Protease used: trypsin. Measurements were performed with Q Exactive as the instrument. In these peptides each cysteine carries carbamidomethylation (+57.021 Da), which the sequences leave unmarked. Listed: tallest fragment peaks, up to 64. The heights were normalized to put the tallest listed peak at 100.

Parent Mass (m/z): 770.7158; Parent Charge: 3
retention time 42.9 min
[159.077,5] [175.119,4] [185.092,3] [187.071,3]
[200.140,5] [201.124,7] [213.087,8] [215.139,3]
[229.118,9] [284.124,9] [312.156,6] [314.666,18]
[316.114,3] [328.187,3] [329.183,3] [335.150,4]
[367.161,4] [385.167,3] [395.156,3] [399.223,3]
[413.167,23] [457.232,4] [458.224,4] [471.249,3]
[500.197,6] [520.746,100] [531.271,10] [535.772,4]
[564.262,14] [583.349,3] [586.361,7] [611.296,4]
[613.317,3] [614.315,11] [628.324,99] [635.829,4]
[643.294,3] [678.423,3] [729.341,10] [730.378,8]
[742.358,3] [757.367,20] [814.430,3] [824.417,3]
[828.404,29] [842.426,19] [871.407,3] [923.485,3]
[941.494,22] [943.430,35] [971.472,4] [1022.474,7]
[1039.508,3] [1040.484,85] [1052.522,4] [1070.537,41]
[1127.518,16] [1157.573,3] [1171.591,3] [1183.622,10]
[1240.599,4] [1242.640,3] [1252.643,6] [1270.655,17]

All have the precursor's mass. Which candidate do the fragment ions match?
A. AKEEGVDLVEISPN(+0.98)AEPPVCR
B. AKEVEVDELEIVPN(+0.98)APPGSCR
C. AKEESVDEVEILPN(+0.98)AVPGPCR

A, which is AKEEGVDLVEISPN(+0.98)AEPPVCR. Looking at matched b and y ions, we get 26 for A, 5 for B and 6 for C.

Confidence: 0.99
Annotation: internal EG-CO = 159.077, y1 = 175.119, internal SP = 185.092, internal EG = 187.071, b2 = 200.140, internal IS = 201.124, internal PN(+0.98) = 213.087, internal DL = 229.118, internal PN(+0.98)A = 284.124, b3-NH3 = 312.156, y5(2+) = 314.666, internal EEG = 316.114, internal VDL = 328.187, b3 = 329.183, y2 = 335.150, internal PN(+0.98)AE = 413.167, internal DLVE = 457.232, b4 = 458.224, b9(2+) = 471.249, y9(2+) = 520.746, y4 = 531.271, b10(2+) = 535.772, y10(2+) = 564.262, y5-NH3 = 611.296, b6 = 614.315, y5 = 628.324, b12(2+) = 635.829, b7 = 729.341, y6 = 757.367, a8 = 814.430, b8-H2O = 824.417, y7 = 828.404, b8 = 842.426, b9-H2O = 923.485, b9 = 941.494, y8 = 943.430, y9-H2O = 1022.474, y9 = 1040.484, b10-H2O = 1052.522, b10 = 1070.537, y10 = 1127.518, b11 = 1183.622, y11 = 1240.599, b12-H2O = 1252.643, b12 = 1270.655